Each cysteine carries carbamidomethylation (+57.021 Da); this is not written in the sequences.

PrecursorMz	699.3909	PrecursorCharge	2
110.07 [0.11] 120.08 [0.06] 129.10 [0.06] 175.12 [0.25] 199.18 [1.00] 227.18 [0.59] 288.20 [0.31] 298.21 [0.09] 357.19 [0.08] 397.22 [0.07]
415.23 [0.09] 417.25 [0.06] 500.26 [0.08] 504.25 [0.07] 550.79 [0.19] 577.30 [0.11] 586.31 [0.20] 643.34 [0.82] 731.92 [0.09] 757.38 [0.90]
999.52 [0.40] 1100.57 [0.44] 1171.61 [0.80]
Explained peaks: 175.12 = y(1); 288.20 = y(2); 417.25 = y(3); 643.34 = y(5); 757.38 = y(6); 999.52 = y(7); 500.26 = y(7)²⁺; 1100.57 = y(8); 550.79 = y(8)²⁺; 1171.61 = y(9); 586.31 = y(9)²⁺; 227.18 = b(2); 298.21 = b(3); 577.30 = y(9)-H2O²⁺; 199.18 = a(2); 357.19 = internal-K[GG]N; 397.22 = internal-ATK[GG]-H2O; 415.23 = internal-ATK[GG]
Likeliest peptide: LIATK[GG]NPEEIR [99%]
Molecular formula: C60H104N18O20
Calculated mass: 1396.7674 Da
Precursor mass error: -0.1 ppm
Matched intensity: 94%
Cleavages seen: 8 of 10
Source protein: Terminal nucleotidyltransferase 5C (Tent5c, Q5SSF7)
Location: 230-240

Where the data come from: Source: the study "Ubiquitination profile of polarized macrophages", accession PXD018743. In terms of species, the sample is from Mus musculus. Recorded for this sample: material: macrophages; treatment: vehicle (PBS); extract: K-ε-GG ubiquitin remnant peptide enrichment. Digested with trypsin. Run on Q Exactive, fragmented with HCD.